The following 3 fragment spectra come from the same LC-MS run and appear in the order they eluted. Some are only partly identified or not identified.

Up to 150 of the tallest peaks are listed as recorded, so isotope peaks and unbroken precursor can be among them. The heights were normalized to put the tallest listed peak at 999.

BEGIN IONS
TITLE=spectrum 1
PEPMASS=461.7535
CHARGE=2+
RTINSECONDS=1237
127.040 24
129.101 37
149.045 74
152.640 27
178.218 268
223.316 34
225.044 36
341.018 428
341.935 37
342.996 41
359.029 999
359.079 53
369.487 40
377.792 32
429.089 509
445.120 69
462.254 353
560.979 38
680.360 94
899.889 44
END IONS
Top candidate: KNEEFKK (about even, 45%)
Peaks accounted for:
| m/z | ion |
|---|---|
| 680.360 | y5+ |
| 129.101 | y1-H2O+ |

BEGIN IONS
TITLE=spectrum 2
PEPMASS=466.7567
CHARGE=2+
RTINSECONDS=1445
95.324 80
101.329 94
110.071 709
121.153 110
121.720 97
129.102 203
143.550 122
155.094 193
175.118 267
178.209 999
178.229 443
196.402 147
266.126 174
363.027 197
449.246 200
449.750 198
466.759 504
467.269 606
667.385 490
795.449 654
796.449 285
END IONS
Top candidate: HQEHILR (about even, 60%)
Peaks accounted for:
| m/z | ion |
|---|---|
| 175.118 | y1+ |
| 667.385 | y5+ |
| 795.449 | y6+ |
| 266.126 | b2+ |
| 466.759 | prec++ |
| 110.071 | immonium H |
| 796.449 | y6+ isotope |

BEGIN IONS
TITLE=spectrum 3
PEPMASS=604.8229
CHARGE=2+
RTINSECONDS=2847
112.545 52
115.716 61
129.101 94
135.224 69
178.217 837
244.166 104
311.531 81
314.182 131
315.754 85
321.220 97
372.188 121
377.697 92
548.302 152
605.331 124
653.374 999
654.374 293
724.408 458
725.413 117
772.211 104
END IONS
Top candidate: (ac)-AEK(gg)APPGLNR (more likely than not, 70%)
Peaks accounted for:
| m/z | ion |
|---|---|
| 653.374 | y6+ |
| 724.408 | y7+ |
| 548.302 | y9++ |
| 314.182 | int. K(gg)A |
| 372.188 | int. EK(gg) |
| 654.374 | y6+ isotope |
| 725.413 | y7+ isotope |

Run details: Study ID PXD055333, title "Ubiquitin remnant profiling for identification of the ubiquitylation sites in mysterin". The sample material stems from Homo sapiens. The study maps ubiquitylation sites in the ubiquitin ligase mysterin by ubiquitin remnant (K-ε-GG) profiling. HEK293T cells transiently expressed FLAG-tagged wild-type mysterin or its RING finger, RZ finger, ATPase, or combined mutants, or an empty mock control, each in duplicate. Conditions of this sample: strain: HEK293T; material: cells; genotype: mysterin wild type overexpression; extract: K-ε-GG ubiquitin remnant peptide enrichment. The protein sample was treated with trypsin for digestion. Fragmentation was carried out by HCD, with Orbitrap Fusion Lumos as the instrument.